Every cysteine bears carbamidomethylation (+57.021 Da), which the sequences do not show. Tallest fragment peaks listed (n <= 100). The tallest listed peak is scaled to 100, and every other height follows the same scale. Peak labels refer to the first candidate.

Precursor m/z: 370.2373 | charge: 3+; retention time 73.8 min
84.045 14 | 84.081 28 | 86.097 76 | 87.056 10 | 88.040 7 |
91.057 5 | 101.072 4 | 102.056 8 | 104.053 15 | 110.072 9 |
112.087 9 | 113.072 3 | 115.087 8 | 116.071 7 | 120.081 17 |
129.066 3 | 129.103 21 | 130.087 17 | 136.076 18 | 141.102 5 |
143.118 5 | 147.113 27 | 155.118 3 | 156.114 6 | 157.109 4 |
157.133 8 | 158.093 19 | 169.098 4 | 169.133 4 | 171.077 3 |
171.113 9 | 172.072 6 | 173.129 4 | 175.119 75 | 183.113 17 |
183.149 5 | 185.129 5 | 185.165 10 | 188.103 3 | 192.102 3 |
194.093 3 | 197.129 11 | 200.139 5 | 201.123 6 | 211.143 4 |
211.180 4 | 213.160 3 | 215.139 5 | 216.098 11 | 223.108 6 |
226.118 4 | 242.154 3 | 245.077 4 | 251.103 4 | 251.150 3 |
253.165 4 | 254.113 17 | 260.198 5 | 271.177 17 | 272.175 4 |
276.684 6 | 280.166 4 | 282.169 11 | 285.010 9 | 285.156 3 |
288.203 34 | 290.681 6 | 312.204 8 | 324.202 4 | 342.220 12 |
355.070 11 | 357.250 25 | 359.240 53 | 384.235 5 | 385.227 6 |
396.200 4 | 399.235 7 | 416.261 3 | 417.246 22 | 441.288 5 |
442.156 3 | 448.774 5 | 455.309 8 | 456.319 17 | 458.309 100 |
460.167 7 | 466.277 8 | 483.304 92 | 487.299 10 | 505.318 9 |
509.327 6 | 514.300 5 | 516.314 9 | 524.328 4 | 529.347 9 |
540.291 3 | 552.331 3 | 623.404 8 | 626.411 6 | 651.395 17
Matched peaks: {"175.119": "y1", "288.203": "y2", "359.240": "y3", "458.309": "y4", "529.347": "y5", "448.774": "y8^2+", "505.318": "y9^2+", "213.160": "b2", "483.304": "b4", "242.154": "b4^2+", "290.681": "b5^2+", "651.395": "b6", "157.109": "y1-18", "158.093": "y1-17", "271.177": "y2-17", "466.277": "b4-17", "282.169": "b5-17^2+", "185.165": "a2", "455.309": "a4", "141.102": "internal PA-28", "143.118": "internal AV-28", "157.133": "internal AL-28", "169.098": "internal PA", "171.113": "internal AV", "185.129": "internal AL", "384.235": "internal LRN", "86.097": "imm. L/I", "87.056": "imm. N", "112.087": "imm. R-17"}
Hits:
  VLRNPAVALR	99%
Modifications: none | Theoretical neutral mass: 1107.6877 Da | Error: +2.2 ppm | Intensity explained: 52% | Organism: Homo sapiens | Precursor neutral mass: 1107.690 Da

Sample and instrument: The sample under study is from Homo sapiens. The digestion used trypsin. The fragmentation method was HCD.